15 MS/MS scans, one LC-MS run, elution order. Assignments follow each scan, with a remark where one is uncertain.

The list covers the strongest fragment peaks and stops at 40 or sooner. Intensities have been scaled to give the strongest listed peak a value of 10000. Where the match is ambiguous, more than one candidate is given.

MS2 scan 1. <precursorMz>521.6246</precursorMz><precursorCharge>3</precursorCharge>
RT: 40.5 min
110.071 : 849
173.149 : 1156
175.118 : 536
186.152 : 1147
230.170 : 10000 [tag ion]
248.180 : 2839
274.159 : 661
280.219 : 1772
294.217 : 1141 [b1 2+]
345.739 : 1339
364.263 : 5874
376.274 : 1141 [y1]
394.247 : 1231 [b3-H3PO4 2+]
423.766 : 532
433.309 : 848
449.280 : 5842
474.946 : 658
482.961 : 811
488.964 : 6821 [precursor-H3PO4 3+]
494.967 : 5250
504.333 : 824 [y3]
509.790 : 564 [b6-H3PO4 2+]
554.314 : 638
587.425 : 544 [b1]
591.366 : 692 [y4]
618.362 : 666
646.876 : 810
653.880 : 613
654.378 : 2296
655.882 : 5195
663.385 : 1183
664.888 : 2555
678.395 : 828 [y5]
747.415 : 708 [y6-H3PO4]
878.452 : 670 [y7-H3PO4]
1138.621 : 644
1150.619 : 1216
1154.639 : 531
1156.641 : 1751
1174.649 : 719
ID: (+229.16)-K(+229.16)MS(+79.97)SSGAK(+229.16)
Chance of being right: 99%
Alternative assignments: -
PTMs: a TMT 6/10/11-plex tag on the N-terminus, a TMT 6/10/11-plex tag on K1, phosphorylation on S3 and a TMT 6/10/11-plex tag on K8 | Theoretical neutral mass: 1561.8508 Da | Cleavages seen: 5 of 7 | Precursor neutral mass: 1561.852 Da

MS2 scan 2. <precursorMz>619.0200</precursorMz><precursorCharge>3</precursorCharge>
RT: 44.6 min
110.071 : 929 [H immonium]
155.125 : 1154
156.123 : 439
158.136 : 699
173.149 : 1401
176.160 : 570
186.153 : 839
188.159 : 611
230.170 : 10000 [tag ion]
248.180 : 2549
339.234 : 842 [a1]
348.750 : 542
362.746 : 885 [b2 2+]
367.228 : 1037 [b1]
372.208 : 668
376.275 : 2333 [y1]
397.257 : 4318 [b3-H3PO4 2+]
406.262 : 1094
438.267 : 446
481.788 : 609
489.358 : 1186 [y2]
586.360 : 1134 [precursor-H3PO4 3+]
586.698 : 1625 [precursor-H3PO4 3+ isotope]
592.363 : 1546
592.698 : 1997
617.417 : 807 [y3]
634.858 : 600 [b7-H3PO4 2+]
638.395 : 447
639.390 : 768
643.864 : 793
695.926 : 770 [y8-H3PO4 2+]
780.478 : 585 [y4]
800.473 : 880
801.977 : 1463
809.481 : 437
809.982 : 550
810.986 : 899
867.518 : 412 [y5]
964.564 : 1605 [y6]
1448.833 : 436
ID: (+229.16)-HK(+229.16)S(+79.97)PSYQIK(+229.16)
Chance of being right: 99%
Alternative assignments: -
PTMs: a TMT 6/10/11-plex tag on the N-terminus, a TMT 6/10/11-plex tag on K2, phosphorylation on S3 and a TMT 6/10/11-plex tag on K9 | Theoretical neutral mass: 1854.0373 Da | Cleavages seen: 8 of 8 | Precursor neutral mass: 1854.038 Da

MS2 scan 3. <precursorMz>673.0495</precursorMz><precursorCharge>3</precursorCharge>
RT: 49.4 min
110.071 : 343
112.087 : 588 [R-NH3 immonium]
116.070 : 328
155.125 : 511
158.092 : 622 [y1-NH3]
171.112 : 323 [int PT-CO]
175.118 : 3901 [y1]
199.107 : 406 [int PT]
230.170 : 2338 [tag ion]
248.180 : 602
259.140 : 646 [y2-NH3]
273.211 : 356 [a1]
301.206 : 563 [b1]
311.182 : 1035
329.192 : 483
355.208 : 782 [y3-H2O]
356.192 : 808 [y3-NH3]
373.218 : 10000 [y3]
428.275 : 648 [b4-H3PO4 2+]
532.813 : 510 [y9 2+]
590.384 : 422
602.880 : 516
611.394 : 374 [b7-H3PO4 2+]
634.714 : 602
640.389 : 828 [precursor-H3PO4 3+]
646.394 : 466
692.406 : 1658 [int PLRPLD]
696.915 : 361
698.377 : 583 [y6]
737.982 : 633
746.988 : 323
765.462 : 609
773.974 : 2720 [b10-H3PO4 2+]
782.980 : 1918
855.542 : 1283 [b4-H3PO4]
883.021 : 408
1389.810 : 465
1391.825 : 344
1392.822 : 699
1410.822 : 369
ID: (+229.16)-ANK(+229.16)T(+79.97)PLRPLDPTR
Chance of being right: 99%
Alternative assignments: -
PTMs: a TMT 6/10/11-plex tag on the N-terminus, a TMT 6/10/11-plex tag on K3 and phosphorylation on T4 | Theoretical neutral mass: 2016.1287 Da | Cleavages seen: 5 of 12 | Precursor neutral mass: 2016.127 Da

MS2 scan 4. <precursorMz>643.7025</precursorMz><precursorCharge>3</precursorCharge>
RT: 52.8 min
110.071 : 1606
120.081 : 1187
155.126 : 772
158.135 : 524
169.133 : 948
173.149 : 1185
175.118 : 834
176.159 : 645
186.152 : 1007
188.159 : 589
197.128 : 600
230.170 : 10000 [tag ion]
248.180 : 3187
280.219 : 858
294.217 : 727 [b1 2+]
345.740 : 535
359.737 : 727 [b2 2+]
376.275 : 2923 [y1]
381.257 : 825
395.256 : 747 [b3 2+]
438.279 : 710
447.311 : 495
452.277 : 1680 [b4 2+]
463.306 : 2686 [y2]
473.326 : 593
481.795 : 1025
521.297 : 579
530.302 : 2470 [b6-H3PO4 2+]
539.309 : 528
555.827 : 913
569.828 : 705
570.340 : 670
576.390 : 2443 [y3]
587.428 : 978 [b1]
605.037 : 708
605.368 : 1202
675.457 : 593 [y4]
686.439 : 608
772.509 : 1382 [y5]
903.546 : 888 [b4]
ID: (+229.16)-K(+229.16)MANSS(+79.97)PVLSK(+229.16)
Chance of being right: 85%
Alternative assignments: (+229.16)-K(+229.16)MANS(+79.97)SPVLSK(+229.16) - 10%
Too few site-determining ions to place the modification firmly.
PTMs: a TMT 6/10/11-plex tag on the N-terminus, a TMT 6/10/11-plex tag on K1, phosphorylation on S6 and a TMT 6/10/11-plex tag on K11 | Theoretical neutral mass: 1928.0775 Da | Cleavages seen: 9 of 10 | Precursor neutral mass: 1928.086 Da

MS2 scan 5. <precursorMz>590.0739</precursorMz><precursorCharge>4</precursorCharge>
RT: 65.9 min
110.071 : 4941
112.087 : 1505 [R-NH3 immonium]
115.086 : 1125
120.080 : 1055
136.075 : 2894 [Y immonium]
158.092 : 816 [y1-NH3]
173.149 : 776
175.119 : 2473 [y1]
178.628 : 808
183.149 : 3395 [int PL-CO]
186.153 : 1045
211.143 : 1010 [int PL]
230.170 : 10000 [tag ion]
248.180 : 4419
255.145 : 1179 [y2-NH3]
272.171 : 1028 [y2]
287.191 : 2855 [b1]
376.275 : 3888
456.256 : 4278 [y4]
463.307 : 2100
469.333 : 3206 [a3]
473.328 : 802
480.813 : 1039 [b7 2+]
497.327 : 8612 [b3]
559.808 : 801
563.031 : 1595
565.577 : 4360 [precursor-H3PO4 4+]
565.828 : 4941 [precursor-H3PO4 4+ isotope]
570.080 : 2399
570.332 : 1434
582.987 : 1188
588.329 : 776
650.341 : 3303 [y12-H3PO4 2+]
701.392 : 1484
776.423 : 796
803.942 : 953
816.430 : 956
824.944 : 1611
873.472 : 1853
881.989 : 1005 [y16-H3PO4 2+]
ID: (+229.16)-GPLPPLRPLS(+79.97)STGYRPSPR
Chance of being right: 35%
Alternative assignments: (+229.16)-GPLPPLRPLSS(+79.97)TGYRPSPR - 30%; (+229.16)-GPLPPLRPLSST(+79.97)GYRPSPR - 20%
Too few site-determining ions to place the modification firmly.
Precursor neutral mass: 2356.266 Da

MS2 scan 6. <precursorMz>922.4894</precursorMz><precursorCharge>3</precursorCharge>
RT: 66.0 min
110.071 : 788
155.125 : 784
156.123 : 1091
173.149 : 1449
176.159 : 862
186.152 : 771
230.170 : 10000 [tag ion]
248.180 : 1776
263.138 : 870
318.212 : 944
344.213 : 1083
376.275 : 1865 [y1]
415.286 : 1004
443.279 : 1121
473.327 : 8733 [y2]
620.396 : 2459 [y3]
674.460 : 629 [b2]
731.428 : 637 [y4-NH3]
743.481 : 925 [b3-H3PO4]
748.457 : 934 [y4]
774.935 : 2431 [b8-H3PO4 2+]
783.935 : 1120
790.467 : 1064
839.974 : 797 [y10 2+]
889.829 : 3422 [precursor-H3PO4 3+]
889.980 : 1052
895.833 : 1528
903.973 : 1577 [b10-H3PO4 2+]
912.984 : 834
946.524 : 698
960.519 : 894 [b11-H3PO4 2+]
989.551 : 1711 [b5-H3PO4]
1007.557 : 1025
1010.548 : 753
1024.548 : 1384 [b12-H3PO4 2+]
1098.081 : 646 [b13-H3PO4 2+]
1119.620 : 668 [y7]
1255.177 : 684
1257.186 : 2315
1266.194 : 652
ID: (+229.16)-SK(+229.16)S(+79.97)MDK(+229.16)SDEELQFPK(+229.16)
Chance of being right: 85%
Alternative assignments: (+229.16)-S(+79.97)K(+229.16)SMDK(+229.16)SDEELQFPK(+229.16) - 10%
Too few site-determining ions to place the modification firmly.
PTMs: a TMT 6/10/11-plex tag on the N-terminus, a TMT 6/10/11-plex tag on K2, phosphorylation on S3, a TMT 6/10/11-plex tag on K6 and a TMT 6/10/11-plex tag on K15 | Theoretical neutral mass: 2764.4530 Da | Cleavages seen: 7 of 14 | Precursor neutral mass: 2764.446 Da

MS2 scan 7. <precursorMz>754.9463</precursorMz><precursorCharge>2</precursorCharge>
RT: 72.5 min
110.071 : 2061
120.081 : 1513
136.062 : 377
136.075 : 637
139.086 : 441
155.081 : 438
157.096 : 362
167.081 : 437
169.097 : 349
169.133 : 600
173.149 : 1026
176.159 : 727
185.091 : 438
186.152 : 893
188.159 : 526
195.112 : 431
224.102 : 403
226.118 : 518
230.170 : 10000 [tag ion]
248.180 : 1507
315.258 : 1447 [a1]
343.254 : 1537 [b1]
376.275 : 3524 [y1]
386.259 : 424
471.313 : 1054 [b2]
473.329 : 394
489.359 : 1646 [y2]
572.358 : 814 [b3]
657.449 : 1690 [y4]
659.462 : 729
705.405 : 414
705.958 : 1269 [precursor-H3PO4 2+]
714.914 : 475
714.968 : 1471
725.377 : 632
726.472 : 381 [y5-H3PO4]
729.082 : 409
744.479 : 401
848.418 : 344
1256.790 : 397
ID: (+229.16)-LQTLS(+79.97)PALK(+229.16)
Chance of being right: 90%
Alternative assignments: (+229.16)-LQT(+79.97)LSPALK(+229.16) - 10%
Too few site-determining ions to place the modification firmly.
PTMs: a TMT 6/10/11-plex tag on the N-terminus, phosphorylation on S5 and a TMT 6/10/11-plex tag on K9 | Theoretical neutral mass: 1507.8781 Da | Cleavages seen: 6 of 8 | Precursor neutral mass: 1507.878 Da

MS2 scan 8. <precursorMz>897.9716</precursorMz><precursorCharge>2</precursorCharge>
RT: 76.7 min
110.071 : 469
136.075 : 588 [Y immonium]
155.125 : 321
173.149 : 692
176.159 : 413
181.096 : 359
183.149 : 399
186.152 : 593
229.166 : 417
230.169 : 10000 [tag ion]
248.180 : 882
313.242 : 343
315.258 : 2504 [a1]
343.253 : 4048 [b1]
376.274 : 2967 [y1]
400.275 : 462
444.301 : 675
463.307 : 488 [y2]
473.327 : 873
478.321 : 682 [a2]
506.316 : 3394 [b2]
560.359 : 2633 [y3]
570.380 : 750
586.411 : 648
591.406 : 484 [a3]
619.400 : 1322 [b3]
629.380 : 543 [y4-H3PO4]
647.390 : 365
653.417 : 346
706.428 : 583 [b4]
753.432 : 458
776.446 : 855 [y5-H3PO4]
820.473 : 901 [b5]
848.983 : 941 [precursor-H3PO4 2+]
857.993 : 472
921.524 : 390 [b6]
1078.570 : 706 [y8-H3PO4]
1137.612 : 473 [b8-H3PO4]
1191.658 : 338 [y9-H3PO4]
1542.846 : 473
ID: (+229.16)-IYISNTFS(+79.97)PSK(+229.16)
Chance of being right: 98%
Alternative assignments: -
PTMs: a TMT 6/10/11-plex tag on the N-terminus, phosphorylation on S8 and a TMT 6/10/11-plex tag on K11 | Theoretical neutral mass: 1793.9370 Da | Cleavages seen: 9 of 10 | Precursor neutral mass: 1793.929 Da

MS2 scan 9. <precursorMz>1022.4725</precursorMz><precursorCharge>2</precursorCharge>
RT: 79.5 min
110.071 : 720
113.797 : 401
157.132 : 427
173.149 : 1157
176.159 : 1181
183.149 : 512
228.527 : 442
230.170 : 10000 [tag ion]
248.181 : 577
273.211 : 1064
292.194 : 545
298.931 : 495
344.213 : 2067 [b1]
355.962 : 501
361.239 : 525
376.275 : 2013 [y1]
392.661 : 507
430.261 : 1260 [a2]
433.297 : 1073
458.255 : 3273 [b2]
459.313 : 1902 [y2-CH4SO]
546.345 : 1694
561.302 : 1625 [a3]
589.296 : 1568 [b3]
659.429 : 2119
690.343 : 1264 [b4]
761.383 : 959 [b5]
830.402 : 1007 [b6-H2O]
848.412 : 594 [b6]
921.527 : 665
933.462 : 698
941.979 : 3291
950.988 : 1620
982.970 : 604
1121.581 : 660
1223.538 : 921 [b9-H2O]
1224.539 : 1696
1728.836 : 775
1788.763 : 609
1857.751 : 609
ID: (+229.16)-NNMTASMFDLS(+79.97)M(+15.99)K(+229.16)
Chance of being right: 90%
Alternative assignments: (+229.16)-NNMTASM(+15.99)FDLS(+79.97)MK(+229.16) - 5%
Too few site-determining ions to place the modification firmly.
PTMs: a TMT 6/10/11-plex tag on the N-terminus, phosphorylation on S11, oxidation on M12 and a TMT 6/10/11-plex tag on K13 | Theoretical neutral mass: 2042.9282 Da | Cleavages seen: 7 of 12 | Precursor neutral mass: 2042.930 Da

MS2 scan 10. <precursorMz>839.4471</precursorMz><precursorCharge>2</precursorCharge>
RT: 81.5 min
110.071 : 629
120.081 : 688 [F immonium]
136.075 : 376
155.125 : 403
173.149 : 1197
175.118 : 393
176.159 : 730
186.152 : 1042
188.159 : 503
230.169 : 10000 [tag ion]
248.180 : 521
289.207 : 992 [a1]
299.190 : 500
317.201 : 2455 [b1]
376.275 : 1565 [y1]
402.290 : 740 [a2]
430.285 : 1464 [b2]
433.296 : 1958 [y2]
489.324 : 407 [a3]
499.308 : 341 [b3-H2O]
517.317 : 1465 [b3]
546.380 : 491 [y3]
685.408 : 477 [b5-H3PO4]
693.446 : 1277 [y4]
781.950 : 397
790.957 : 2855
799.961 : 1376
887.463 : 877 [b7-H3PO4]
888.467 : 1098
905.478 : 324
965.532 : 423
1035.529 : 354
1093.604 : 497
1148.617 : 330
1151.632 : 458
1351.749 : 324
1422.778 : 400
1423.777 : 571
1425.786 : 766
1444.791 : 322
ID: (+229.16)-SLSVS(+79.97)SDFLGK(+229.16)
Chance of being right: 80%
Alternative assignments: (+229.16)-SLSVSS(+79.97)DFLGK(+229.16) - 15%
Too few site-determining ions to place the modification firmly.
Precursor neutral mass: 1676.880 Da

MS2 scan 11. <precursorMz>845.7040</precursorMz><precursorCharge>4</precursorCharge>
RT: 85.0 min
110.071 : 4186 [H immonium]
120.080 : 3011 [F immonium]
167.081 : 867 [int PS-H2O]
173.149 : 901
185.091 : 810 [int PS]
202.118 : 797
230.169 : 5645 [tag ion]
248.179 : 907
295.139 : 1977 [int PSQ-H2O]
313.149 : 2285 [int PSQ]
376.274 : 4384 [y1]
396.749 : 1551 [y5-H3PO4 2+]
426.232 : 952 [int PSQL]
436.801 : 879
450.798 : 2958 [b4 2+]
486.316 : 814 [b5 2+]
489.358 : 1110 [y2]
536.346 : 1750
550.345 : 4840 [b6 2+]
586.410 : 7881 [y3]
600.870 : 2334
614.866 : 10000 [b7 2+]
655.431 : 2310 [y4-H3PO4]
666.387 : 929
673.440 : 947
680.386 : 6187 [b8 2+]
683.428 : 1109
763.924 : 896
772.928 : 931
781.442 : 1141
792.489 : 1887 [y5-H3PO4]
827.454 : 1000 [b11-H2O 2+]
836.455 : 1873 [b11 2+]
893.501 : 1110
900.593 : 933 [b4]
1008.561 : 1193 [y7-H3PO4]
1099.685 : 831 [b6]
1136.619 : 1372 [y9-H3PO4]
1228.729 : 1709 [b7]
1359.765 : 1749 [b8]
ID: (+229.16)-AK(+229.16)LEAQEMPSQLFTLGASEHS(+79.97)PLK(+229.16)
Chance of being right: 99%
Alternative assignments: -
PTMs: a TMT 6/10/11-plex tag on the N-terminus, a TMT 6/10/11-plex tag on K2, phosphorylation on S21 and a TMT 6/10/11-plex tag on K24 | Theoretical neutral mass: 3378.7867 Da | Cleavages seen: 9 of 23 | Precursor neutral mass: 3378.787 Da

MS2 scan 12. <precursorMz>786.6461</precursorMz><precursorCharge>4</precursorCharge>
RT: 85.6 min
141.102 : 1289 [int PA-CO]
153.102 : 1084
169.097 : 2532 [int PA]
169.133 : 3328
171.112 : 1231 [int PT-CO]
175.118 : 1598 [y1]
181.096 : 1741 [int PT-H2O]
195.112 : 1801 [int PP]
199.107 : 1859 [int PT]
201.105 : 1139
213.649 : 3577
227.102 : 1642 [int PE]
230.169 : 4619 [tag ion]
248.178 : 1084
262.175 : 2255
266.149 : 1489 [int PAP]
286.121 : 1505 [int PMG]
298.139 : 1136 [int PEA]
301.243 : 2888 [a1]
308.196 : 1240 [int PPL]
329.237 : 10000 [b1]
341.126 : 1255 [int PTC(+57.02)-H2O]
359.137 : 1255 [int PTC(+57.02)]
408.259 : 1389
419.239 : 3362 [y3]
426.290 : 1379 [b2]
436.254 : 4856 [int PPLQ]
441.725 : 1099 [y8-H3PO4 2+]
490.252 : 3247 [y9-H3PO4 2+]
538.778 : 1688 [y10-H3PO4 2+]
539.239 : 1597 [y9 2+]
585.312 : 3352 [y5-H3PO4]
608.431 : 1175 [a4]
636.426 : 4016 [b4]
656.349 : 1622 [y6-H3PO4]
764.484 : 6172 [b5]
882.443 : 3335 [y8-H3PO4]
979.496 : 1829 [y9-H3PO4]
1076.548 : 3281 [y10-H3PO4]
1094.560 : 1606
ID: (+229.16)-VPPLQPMGPTC(+57.02)PTPAPVPPPEAPS(+79.97)PFR
Chance of being right: 90%
Alternative assignments: -
PTMs: a TMT 6/10/11-plex tag on the N-terminus, carbamidomethylation on C11 and phosphorylation on S24 | Theoretical neutral mass: 3142.5588 Da | Cleavages seen: 7 of 26 | Precursor neutral mass: 3142.555 Da

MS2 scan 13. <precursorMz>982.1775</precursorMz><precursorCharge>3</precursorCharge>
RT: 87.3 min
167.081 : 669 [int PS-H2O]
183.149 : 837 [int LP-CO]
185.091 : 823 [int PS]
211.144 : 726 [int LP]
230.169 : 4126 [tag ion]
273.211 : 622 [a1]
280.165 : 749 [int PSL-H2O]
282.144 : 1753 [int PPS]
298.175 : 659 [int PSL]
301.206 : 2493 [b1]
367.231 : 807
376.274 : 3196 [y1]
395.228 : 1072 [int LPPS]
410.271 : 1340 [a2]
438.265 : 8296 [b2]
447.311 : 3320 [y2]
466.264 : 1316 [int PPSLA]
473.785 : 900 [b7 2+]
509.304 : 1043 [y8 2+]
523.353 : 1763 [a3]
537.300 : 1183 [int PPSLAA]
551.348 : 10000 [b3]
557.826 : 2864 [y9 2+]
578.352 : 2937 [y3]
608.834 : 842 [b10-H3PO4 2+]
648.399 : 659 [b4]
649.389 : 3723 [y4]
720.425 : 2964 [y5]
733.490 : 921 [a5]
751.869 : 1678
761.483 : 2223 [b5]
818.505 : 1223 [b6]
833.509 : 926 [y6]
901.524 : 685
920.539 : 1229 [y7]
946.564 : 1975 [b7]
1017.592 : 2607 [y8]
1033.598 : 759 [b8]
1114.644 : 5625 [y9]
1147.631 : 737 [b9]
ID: (+229.16)-AHLPLGQSNS(+79.97)C(+57.02)GSVLPPSLAAMAK(+229.16)
Chance of being right: 90%
Alternative assignments: (+229.16)-AHLPLGQSNSC(+57.02)GS(+79.97)VLPPSLAAMAK(+229.16) - 5%
Too few site-determining ions to place the modification firmly.
PTMs: a TMT 6/10/11-plex tag on the N-terminus, phosphorylation on S10, carbamidomethylation on C11 and a TMT 6/10/11-plex tag on K24 | Theoretical neutral mass: 2943.5117 Da | Cleavages seen: 18 of 23 | Precursor neutral mass: 2943.511 Da

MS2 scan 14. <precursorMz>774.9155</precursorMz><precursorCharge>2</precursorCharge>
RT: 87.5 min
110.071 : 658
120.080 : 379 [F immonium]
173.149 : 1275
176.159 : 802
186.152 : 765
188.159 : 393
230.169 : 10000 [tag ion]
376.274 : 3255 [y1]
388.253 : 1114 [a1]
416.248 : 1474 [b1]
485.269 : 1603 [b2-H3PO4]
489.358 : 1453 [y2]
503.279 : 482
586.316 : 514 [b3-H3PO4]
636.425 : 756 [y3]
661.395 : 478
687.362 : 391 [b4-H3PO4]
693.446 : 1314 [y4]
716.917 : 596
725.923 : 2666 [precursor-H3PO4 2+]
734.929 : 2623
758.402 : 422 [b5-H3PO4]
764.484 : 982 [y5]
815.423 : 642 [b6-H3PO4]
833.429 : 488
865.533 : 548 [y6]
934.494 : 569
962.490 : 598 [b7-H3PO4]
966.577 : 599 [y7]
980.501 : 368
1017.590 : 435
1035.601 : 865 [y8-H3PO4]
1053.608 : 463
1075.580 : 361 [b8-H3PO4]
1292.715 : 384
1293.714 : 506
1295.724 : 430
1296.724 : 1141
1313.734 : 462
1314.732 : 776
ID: (+229.16)-WS(+79.97)TTAGFLK(+229.16)
Chance of being right: 65%
Alternative assignments: (+229.16)-WST(+79.97)TAGFLK(+229.16) - 30%
Too few site-determining ions to place the modification firmly.
Precursor neutral mass: 1547.816 Da

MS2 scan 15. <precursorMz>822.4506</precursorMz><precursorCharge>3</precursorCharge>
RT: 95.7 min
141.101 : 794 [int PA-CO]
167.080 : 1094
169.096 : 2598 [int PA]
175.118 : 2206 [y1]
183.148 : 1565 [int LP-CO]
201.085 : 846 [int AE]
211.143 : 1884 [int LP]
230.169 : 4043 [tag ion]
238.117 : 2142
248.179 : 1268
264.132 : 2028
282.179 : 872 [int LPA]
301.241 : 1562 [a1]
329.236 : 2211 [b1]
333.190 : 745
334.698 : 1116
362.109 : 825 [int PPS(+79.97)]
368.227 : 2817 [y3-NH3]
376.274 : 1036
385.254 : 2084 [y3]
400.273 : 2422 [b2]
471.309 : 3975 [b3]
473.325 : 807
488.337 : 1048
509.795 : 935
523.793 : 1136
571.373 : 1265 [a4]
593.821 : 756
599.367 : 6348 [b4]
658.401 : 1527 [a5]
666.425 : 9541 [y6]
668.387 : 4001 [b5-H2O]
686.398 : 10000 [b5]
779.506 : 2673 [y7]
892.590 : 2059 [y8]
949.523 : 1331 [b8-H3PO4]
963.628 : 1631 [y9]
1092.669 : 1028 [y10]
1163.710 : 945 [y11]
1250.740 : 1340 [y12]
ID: (+229.16)-VAAQSPPS(+79.97)PASAEALLPALPLR
Chance of being right: 90%
Alternative assignments: (+229.16)-VAAQS(+79.97)PPSPASAEALLPALPLR - 5%
Too few site-determining ions to place the modification firmly.
PTMs: a TMT 6/10/11-plex tag on the N-terminus and phosphorylation on S8 | Theoretical neutral mass: 2464.3294 Da | Cleavages seen: 14 of 21 | Precursor neutral mass: 2464.330 Da

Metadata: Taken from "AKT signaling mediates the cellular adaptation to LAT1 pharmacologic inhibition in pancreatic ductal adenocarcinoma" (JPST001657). Species of origin: Homo sapiens. The study asks how pancreatic cancer cells adapt to pharmacologic inhibition of the amino acid transporter LAT1. MIA PaCa-2 cells were treated with the LAT1 inhibitor JPH203, and a second experiment combined it with the AKT inhibitor MK-2206. Each experiment is one TMT-multiplexed set: the phosphoproteomics set was enriched by IMAC and run as several fractions, and the combination set was run as two runs. Proteolysis: trypsin. Instrument for these spectra: Q Exactive.